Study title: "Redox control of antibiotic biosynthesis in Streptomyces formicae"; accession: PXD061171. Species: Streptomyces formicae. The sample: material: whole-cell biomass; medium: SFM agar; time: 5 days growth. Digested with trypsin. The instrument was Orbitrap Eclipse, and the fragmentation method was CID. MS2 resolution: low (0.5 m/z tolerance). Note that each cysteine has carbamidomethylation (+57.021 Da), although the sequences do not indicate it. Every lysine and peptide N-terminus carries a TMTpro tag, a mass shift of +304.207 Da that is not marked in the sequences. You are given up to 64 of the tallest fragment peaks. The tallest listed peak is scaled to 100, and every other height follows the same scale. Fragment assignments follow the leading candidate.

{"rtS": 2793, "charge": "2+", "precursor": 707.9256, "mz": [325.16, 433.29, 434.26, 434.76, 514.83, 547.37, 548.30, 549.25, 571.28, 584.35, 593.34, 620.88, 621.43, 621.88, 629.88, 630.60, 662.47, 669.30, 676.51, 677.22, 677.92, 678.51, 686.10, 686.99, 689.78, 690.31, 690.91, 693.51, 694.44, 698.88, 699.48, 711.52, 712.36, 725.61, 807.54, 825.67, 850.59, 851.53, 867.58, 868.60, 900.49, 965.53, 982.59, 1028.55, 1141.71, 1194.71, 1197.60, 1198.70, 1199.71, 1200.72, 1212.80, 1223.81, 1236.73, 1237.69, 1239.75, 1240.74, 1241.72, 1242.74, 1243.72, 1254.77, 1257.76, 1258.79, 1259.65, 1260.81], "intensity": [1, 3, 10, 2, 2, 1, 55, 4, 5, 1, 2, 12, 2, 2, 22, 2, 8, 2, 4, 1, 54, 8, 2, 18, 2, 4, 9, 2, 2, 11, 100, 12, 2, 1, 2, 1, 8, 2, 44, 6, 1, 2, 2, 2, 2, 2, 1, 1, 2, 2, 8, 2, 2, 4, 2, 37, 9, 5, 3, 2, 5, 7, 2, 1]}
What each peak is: y6 711.52; y7 +R 867.58; y7++ 434.26; y8 +D 982.59; b1 +Q 433.29; b2 +D 548.30; b6 1028.55; b7 +L 1141.71; b8 +V 1240.74; b8++ 620.88; y6-H2O 693.51; y7-NH3 850.59; a3 676.51; a8 1212.80; prec-H2O++ 698.88; b2 M+1 549.25; y6 M+1 712.36; y7-NH3 M+1 851.53; y7 M+1 868.60; b8 M+1 1241.72
Best hit: QDRPVQLVR [near certain, 99%]
PTMs: only the fixed ones; Calculated mass: 1413.8377 Da; Precursor error: -0.7 ppm; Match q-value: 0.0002; Protein match: Putative carboxypeptidase (KY5_7109, A0A291QKS6); Taxon: Streptomyces formicae; Neutral mass: 1413.837 Da